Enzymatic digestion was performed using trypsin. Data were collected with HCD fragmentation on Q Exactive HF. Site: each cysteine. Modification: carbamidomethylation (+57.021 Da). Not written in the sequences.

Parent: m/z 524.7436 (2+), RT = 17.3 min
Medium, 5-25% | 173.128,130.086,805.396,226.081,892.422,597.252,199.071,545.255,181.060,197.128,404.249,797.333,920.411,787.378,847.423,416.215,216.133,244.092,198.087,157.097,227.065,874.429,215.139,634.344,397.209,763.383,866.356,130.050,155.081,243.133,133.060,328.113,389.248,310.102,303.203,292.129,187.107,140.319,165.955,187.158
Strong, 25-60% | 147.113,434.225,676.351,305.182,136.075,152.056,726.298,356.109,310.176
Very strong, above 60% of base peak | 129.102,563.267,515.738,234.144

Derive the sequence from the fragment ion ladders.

For precursor m/z 524.7436 and charge 2+: neutral mass 1047.473 Da.

Starting from water plus a proton (19.018), the y series reads from the C-terminus:
y1 147.113: +128.095 = K
y2 234.144: +87.031 = S
y3 305.182: +71.038 = A
y4 434.225: +129.043 = E
y5 563.267: +129.042 = E
y6 676.351: +113.084 = L/I
y7 805.396: +129.045 = E
Step from the last y ion to MH+: 243.08 = a gap consistent with D + Q, or E + N, or G + W

Sequence with mass gaps: [gap 243.08]ELEEASK. Read L as L or I.

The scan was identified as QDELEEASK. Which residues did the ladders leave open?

Gap 243.08 -> QD (243.086)
Whole peptide: calculated 1047.472 Da, measured 1047.473.

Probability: 99%
Explained peaks: 129.102 [y1-H2O] | 563.267 [y5] | 515.738 [precursor-H2O++] | 234.144 [y2] | 147.113 [y1] | 434.225 [y4] | 676.351 [y6] | 305.182 [y3] | 726.298 [b6-H2O] | 356.109 [b3-NH3] | 130.086 [y1-NH3] | 805.396 [y7] | 226.081 [b2-H2O] | 597.252 [b5-H2O] | 545.255 [y5-H2O] | 797.333 [b7-H2O] | 787.378 [y7-H2O] | 416.215 [y4-H2O] | 216.133 [y2-H2O] | 244.092 [b2] | 227.065 [b2-NH3] | 215.139 [int EL-CO] | 243.133 [int EL]